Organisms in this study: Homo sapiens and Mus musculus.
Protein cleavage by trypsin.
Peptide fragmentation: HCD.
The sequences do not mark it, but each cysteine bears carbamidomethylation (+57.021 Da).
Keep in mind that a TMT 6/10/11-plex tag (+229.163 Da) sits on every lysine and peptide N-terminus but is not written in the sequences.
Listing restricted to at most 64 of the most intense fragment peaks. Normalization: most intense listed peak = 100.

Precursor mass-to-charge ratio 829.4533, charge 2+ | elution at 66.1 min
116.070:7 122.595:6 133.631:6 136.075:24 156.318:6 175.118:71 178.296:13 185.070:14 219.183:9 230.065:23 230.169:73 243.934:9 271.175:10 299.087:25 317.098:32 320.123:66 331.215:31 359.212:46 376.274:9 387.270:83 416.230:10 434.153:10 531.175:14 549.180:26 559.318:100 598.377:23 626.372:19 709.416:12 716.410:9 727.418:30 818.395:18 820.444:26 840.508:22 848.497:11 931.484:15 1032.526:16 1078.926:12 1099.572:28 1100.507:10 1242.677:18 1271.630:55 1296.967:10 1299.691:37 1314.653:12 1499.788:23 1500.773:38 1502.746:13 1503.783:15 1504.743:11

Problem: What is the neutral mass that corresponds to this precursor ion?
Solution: From (m/z − 1.00728) × 2 we get 1656.892 Da.

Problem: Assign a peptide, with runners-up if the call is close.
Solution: {"EGPLTLGSDGDVLR": 0.99}

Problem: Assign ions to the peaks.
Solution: 175.12 = y1 +R, 387.27 = y3 +VL, 559.32 = y5 +GD, 818.40 = y8 +GSD, 931.48 = y9 +L, 1032.53 = y10 +T, 1242.68 = y12 +PL, 1299.69 = y13 +G, 359.21 = b1 +E, 416.23 = b2 +G, 626.37 = b4 +PL, 727.42 = b5 +T, 840.51 = b6 +L, 1099.57 = b9 +GSD, 1271.63 = b11 +GD, 271.18 = y2-NH3, 709.42 = b5-H2O, 331.22 = a1, 598.38 = a4, 820.44 = prec-H2O++, 230.17 = whole tag

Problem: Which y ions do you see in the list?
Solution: y1, y3, y5, y8, y9, y10, y12 and y13.

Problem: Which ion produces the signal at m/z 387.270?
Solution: At m/z 387.270 the ion is y3, which denotes the last 3 residues (VLR), charge 1+.

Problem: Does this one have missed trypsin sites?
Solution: Missed cleavages: none.

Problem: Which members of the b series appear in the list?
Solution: b1, b2, b4, b5, b6, b9 and b11.